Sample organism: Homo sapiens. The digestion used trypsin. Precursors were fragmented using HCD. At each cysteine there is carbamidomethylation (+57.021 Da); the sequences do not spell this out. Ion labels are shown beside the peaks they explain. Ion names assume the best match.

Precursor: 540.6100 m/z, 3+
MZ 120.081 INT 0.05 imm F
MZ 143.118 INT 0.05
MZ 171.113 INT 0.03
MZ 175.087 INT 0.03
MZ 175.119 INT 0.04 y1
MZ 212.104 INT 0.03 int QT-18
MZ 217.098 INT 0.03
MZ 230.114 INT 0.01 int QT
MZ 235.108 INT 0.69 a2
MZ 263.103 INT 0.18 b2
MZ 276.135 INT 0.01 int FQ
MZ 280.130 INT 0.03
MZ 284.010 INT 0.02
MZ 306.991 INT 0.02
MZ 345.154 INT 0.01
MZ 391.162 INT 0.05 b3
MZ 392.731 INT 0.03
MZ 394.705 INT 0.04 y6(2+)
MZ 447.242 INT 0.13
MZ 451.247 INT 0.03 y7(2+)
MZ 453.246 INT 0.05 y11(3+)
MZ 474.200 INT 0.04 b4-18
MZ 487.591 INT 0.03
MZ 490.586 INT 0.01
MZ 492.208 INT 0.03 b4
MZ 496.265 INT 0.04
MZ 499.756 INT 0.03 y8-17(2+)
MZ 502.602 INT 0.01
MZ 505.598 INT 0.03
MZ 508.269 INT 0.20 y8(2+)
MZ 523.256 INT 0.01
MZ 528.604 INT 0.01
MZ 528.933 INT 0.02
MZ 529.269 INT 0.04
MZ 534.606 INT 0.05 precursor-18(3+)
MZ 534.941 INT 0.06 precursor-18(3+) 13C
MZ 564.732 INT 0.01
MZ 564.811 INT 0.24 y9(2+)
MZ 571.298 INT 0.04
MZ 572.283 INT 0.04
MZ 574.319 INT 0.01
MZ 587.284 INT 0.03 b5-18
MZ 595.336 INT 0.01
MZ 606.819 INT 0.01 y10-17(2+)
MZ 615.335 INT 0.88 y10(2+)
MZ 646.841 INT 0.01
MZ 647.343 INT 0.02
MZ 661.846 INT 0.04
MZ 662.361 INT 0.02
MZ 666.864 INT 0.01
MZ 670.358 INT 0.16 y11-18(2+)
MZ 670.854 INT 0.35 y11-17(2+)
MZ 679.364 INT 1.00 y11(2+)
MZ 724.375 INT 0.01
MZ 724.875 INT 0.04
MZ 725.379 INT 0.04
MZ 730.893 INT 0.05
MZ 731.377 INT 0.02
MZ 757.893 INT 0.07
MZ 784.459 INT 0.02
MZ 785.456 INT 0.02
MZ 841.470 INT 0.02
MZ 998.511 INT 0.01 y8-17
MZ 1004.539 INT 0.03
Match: DFQTINLNRN(+0.98)VER 0.55; or DFQTINLN(+0.98)RNVER 0.45
Measured neutral mass: 1618.808 Da